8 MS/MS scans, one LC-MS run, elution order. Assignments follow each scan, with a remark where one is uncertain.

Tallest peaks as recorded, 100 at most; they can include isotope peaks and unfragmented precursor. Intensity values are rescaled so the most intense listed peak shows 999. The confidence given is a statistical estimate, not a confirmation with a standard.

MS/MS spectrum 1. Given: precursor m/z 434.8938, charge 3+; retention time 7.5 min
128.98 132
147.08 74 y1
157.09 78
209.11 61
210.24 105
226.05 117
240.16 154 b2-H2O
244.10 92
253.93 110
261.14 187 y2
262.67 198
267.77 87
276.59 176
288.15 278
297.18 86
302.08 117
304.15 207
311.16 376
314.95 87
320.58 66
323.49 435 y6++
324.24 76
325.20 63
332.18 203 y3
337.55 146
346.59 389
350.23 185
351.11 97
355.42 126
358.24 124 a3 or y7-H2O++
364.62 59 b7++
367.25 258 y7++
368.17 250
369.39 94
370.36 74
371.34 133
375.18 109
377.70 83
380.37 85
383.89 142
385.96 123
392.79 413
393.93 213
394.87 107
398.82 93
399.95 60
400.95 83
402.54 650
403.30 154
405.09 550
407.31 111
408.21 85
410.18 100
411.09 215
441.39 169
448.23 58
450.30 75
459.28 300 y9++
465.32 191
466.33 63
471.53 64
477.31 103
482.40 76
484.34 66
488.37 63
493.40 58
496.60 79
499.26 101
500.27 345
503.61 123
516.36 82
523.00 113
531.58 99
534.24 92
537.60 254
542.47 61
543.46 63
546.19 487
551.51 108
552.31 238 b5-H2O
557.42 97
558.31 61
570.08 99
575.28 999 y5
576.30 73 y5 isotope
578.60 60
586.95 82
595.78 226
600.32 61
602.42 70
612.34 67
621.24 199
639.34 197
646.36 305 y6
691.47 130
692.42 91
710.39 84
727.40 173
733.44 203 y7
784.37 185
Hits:
  EKQPSSAKS(fo)ANK 50%
  EKQPSSAK(fo)SANK 40%
The doubt is over which residue is modified.

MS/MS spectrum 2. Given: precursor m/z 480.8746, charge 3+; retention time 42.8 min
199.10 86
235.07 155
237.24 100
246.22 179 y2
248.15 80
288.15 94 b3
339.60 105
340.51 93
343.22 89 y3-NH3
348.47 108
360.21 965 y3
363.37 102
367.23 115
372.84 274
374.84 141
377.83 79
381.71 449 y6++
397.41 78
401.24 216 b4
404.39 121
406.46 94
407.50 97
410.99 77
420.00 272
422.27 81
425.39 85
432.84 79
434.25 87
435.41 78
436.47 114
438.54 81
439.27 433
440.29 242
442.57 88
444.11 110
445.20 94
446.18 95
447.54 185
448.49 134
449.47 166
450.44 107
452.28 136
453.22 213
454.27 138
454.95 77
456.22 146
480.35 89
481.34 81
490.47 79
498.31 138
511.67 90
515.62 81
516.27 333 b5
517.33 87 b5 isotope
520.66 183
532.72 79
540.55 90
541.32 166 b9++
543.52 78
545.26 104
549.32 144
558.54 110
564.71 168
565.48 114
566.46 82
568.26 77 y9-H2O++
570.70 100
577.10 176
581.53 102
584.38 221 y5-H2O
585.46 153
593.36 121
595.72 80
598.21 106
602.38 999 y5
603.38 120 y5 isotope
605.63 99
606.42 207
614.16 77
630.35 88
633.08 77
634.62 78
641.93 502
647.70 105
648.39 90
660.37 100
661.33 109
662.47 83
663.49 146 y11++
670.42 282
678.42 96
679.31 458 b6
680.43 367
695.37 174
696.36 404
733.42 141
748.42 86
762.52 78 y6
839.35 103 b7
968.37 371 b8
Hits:
  N(deam)GDIDYC(cam)ELNAR 98%
Modified residues: deamidation on N1 and carbamidomethylation on C7 | Calculated mass: 1439.5987 Da | Mass error: +2.3 ppm

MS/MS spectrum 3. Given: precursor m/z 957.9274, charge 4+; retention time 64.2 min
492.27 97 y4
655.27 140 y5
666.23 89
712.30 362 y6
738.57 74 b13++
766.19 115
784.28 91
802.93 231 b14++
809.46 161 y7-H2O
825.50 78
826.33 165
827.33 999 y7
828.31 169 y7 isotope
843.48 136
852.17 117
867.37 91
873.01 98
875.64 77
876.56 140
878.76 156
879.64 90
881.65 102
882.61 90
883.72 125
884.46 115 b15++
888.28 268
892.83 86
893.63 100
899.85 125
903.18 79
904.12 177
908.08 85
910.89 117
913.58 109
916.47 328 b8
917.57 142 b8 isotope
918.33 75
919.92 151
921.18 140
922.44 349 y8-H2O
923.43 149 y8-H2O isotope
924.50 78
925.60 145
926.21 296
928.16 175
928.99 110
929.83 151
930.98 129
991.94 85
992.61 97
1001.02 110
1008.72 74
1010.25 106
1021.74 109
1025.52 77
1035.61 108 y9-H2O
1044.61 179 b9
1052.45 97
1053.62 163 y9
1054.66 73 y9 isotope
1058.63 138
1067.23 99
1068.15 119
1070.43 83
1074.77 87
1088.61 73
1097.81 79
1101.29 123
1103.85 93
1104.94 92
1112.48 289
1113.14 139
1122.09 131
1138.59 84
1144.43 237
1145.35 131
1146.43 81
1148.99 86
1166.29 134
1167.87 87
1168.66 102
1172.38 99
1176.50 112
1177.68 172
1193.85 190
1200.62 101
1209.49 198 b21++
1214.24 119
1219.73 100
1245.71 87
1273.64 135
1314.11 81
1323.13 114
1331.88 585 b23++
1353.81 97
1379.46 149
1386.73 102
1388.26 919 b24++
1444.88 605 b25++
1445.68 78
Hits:
  LHMSNMSDQGPYNEYEPTHEGPFIIIN(deam)GYGQC(cam)K with an M+1 precursor 90%
Modified residues: deamidation on N27 and carbamidomethylation on C32 | Calculated mass: 3826.6702 Da | Organism: Mus musculus

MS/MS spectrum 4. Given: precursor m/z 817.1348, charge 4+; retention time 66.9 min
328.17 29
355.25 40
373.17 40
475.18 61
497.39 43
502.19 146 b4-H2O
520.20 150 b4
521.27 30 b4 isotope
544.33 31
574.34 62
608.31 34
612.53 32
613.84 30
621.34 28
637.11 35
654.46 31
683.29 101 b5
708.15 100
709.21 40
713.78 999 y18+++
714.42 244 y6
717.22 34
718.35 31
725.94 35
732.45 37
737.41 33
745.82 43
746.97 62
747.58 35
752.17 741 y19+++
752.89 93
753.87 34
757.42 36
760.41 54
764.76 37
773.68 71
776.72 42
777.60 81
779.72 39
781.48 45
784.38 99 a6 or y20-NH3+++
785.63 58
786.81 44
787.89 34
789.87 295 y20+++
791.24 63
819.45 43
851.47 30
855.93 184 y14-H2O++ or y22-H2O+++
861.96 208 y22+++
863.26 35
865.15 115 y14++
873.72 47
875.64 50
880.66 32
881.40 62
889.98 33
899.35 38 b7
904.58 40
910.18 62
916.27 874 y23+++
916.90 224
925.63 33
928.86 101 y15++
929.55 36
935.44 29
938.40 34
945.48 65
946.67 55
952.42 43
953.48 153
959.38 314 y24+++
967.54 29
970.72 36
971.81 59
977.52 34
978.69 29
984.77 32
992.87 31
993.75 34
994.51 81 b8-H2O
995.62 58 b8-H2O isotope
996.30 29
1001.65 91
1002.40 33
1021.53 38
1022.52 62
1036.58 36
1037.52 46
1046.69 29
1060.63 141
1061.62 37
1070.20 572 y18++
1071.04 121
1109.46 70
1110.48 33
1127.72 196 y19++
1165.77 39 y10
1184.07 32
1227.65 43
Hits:
  (fo)-FSQEYESIDPGQQFTWEHSNLEVNKPK 60%
  FS(fo)QEYESIDPGQQFTWEHSNLEVNKPK 25%
The doubt is over which residue is modified.

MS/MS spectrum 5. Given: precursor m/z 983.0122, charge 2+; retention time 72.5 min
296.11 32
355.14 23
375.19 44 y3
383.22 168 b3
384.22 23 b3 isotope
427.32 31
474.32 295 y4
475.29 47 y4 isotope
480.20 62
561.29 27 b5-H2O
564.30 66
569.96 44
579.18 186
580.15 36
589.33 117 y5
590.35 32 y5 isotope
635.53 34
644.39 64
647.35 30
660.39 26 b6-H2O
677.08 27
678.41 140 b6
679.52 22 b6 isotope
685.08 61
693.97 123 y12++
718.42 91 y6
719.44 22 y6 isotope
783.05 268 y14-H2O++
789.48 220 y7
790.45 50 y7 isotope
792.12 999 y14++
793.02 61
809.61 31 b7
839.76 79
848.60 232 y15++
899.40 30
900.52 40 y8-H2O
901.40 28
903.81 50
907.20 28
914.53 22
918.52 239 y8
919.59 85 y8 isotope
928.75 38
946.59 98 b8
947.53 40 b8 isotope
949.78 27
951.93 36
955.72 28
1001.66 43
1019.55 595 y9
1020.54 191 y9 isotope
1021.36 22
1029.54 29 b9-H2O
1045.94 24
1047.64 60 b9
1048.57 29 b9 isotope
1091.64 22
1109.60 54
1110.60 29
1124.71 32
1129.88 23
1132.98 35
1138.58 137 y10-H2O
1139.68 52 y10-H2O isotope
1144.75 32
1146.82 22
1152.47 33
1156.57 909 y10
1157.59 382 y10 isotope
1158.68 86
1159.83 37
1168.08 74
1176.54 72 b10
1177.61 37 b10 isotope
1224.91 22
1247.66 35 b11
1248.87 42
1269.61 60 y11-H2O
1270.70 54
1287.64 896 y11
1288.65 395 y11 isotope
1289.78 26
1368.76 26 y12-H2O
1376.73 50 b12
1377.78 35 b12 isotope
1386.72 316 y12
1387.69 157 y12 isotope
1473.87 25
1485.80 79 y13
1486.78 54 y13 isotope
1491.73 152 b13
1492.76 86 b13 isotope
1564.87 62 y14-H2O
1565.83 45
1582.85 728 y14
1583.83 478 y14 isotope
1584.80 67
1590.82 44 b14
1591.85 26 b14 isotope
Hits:
  (fo)-IQLPVVMHTEAEDVSLR 85%
Modified residues: formylation on the N-terminus | Calculated mass: 1964.0037 Da | Mass error: +3.1 ppm

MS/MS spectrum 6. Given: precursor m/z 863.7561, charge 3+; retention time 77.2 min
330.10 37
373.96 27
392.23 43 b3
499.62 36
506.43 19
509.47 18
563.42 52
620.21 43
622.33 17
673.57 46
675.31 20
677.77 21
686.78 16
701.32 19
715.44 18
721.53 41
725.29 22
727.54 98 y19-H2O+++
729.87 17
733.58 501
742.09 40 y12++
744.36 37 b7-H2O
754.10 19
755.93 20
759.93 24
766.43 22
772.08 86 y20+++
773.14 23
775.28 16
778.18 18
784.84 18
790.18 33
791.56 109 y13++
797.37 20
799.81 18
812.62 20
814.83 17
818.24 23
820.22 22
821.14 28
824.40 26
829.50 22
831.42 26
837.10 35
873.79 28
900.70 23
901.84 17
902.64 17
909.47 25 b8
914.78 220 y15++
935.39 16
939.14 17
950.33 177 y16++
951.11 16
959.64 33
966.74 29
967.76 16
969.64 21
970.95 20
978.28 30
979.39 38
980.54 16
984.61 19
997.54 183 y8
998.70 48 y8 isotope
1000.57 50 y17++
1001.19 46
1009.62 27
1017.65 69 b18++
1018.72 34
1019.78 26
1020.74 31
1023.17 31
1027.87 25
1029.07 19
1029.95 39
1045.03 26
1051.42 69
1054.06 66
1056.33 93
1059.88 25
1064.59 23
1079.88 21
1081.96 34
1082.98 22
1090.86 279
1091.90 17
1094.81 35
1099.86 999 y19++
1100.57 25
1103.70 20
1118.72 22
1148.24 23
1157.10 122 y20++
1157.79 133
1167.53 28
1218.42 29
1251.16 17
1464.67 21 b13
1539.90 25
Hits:
  (fo)-TFDPTTAFVVEDLKPNTEYAFR 65%
  T(fo)FDPTTAFVVEDLKPNTEYAFR 20%
The doubt is over which residue is modified.

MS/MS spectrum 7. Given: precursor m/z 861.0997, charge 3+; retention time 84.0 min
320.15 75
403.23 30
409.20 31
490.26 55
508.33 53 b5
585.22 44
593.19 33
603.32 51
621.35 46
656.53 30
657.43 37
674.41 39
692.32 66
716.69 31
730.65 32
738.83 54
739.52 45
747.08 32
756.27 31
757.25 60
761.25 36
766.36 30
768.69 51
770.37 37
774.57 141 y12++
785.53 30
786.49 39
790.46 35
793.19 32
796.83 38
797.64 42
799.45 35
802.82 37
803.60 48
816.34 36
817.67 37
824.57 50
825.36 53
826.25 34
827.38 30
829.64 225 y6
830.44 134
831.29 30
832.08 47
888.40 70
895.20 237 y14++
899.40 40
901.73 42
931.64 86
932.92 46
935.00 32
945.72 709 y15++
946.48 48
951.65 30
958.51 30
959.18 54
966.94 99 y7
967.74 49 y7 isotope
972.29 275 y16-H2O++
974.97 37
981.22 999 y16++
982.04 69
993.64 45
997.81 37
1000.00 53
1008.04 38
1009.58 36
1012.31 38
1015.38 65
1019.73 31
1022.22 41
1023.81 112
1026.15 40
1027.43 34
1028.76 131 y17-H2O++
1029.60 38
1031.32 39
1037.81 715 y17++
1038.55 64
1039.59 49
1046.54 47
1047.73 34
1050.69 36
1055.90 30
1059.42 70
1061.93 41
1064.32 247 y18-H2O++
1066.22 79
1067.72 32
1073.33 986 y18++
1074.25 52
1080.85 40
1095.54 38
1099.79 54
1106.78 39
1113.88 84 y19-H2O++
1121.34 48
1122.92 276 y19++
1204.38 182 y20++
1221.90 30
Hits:
  SSYVALATLQAYTS(fo)MHLFFQFK 50%
  SSYVALATLQAYT(fo)SMHLFFQFK 40%
The doubt is over which residue is modified.

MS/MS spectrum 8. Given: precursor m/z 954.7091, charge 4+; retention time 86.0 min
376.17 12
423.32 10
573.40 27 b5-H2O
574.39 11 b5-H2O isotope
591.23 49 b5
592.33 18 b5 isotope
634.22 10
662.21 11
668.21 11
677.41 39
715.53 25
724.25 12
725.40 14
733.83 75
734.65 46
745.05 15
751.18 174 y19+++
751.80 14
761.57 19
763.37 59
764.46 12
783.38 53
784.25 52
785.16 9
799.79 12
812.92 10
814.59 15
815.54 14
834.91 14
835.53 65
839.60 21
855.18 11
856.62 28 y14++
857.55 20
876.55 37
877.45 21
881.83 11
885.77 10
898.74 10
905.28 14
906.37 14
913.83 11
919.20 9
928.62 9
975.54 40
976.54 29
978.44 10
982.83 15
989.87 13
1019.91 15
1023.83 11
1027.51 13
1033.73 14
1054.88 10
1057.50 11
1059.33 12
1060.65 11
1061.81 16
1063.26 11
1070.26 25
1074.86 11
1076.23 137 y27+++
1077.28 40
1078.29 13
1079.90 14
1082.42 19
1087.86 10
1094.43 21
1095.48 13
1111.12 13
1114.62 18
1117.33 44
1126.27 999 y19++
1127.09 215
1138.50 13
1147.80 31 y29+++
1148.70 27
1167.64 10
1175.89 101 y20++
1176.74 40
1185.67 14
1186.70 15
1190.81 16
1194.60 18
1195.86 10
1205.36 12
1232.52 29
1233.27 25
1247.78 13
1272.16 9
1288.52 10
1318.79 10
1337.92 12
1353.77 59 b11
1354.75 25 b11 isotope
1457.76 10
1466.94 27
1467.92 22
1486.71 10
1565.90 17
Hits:
  YVITNPPYEFELVPTDLIFC(cam)LMQFDHN(deam)AGQSR 50%
  YVITNPPYEFELVPTDLIFC(cam)LMQFDHNAGQ(deam)SR 20%
  YVITNPPYEFELVPTDLIFC(cam)LMQ(deam)FDHNAGQSR 15%
The doubt is over which residue is modified.

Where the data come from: The study's record names Mus musculus and Rattus norvegicus. Multi-epitope affinity purifications with many antibodies against synaptic proteins, using solubilized mouse brain membranes, were analysed by label-free MS to map trans-synaptic protein networks; IgG and target-knockout APs serve as negative controls. Knockdown of the tetraspanin T178B in cultured neurons tested its role in the Neurexin-T178-PTPR core module. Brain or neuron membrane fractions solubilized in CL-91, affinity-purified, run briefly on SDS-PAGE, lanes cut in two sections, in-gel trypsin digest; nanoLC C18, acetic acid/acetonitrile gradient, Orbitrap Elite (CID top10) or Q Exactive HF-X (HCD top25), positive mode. The sample: material: brain membrane fraction; treatment: affinity purification with anti-NRX1-3; method: Orbitrap Elite, CID top10. Digestion was done with trypsin. The spectra were recorded with CID fragmentation. Fragment masses are of low resolution, good to about 0.5 m/z.